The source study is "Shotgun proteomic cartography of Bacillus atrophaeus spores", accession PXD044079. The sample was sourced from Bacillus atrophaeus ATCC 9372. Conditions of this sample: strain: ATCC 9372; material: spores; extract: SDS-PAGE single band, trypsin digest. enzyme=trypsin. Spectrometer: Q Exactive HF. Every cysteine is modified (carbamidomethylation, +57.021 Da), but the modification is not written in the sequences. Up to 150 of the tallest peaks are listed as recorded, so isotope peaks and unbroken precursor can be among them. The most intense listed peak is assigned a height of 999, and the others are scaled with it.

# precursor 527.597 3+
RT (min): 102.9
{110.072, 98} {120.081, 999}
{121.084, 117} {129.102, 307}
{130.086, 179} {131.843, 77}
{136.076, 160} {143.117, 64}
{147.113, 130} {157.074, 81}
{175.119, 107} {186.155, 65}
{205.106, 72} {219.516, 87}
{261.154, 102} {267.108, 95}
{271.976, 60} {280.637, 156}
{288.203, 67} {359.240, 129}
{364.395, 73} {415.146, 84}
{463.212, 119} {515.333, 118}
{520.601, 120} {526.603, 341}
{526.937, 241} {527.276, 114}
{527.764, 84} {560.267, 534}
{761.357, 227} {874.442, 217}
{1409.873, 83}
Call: EHVTFFLFPSDNK, 99%
Modifications: none
Explained intensity: 60%
Bond coverage: 7 of 12
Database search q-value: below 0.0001
Protein's organism: Bacillus atrophaeus
Precursor neutral mass: 1579.769 Da
Order not shown by the fragments: E1-H2, V3-F6, S10-D11
Marked peaks: [(147.113, "y1"), (261.154, "y2"), (463.212, "y4"), (560.267, "y5"), (280.637, "y5(2+)"), (267.108, "b2"), (761.357, "b6"), (874.442, "b7"), (129.102, "y1-H2O"), (130.086, "y1-NH3"), (110.072, "imm(H)"), (120.081, "imm(F)"), (121.084, "imm(F) M+1")]